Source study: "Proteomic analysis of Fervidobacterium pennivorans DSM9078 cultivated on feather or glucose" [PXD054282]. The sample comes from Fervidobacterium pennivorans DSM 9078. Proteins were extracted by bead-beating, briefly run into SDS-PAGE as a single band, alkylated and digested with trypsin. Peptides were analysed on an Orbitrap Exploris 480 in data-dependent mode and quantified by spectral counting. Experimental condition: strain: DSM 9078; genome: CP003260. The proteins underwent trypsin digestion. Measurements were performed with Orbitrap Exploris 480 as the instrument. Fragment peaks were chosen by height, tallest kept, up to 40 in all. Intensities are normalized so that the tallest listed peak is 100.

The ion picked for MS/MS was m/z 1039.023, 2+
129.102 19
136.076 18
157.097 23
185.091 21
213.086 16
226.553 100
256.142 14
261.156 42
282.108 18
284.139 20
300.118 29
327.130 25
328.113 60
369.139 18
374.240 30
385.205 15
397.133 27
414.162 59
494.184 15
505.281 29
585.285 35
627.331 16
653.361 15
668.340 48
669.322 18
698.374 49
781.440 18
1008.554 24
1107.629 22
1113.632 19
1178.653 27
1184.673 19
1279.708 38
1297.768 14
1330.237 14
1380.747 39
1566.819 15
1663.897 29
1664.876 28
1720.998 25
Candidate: SPDNPWTTAVNLIYMLNK
Est. probability: 0.99
Lower-ranked matches: none in contention
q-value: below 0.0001; Source protein: Serine-pyruvate aminotransferase/archaeal aspartate aminotransferase (Ferpe_0342, H9UAE0); Neutral mass: 2076.031 Da; Specificity: one end was not made by the enzyme
Peak annotations:
129.102 19 y1-H2O
136.076 18 Y immonium
157.097 23 a2
185.091 21 b2
213.086 16 internal-PD
226.553 100 unassigned
256.142 14 internal-PW-CO
261.156 42 y2
282.108 18 b3-H2O
284.139 20 internal-PW
300.118 29 b3
327.130 25 internal-PDN
328.113 60 unassigned
369.139 18 unassigned
374.240 30 y3
385.205 15 unassigned
397.133 27 b4-NH3
414.162 59 b4
494.184 15 b5-NH3
505.281 29 y4
585.285 35 unassigned
627.331 16 unassigned
653.361 15 unassigned
668.340 48 y5
669.322 18 unassigned
698.374 49 unassigned
781.440 18 y6
1008.554 24 y8
1107.629 22 y9
1113.632 19 unassigned
1178.653 27 y10
1184.673 19 unassigned
1279.708 38 y11
1297.768 14 unassigned
1330.237 14 unassigned
1380.747 39 y12
1566.819 15 y13
1663.897 29 y14
1664.876 28 unassigned
1720.998 25 unassigned